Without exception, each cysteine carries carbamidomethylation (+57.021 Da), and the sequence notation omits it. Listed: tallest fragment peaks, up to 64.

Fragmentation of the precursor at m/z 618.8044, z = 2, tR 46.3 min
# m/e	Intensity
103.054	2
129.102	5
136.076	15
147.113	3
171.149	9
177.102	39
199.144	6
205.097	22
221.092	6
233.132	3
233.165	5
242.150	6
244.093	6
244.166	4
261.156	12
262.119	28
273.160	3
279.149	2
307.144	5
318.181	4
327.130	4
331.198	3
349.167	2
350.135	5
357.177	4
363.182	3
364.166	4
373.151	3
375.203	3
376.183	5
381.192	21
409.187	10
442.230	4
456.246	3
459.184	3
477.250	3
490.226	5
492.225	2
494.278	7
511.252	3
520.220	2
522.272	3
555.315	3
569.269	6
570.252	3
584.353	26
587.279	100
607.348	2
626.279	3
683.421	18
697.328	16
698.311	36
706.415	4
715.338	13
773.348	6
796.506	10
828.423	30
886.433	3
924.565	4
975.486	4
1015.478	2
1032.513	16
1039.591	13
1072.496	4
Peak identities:
  147.11 y1 +K
  261.16 y3 +GG
  376.18 y4 +D
  490.23 y5 +N
  587.28 y6 +P
  715.34 y7 +Q
  828.42 y8 +I
  975.49 y9 +F
  1032.51 y10 +G
  205.10 b2 +GF
  262.12 b3 +G
  409.19 b4 +F
  522.27 b5 +I
  129.10 y1-H2O
  569.27 y6-H2O
  570.25 y6-NH3
  697.33 y7-H2O
  698.31 y7-NH3
  349.17 y7-H2O 2+
  177.10 a2
  381.19 a4
  494.28 a5
  242.15 IQ internal
  318.18 GFI internal
  327.13 PND internal
Ranking:
  GFGFIQPNDGGK (0.99)
Formula: C56H81N15O17 | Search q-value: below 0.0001 | Source protein: Cold shock protein CspA (cspA, A0AA86AJ20)

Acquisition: Organisms in this study: Sulfurospirillum multivorans and Sulfurospirillum cavolei NBRC 109482. The sample: material: cells; extract: crude extract, short SDS gel cleanup. Protein digestion was performed with trypsin. Fragmentation: HCD; instrument: Orbitrap Fusion.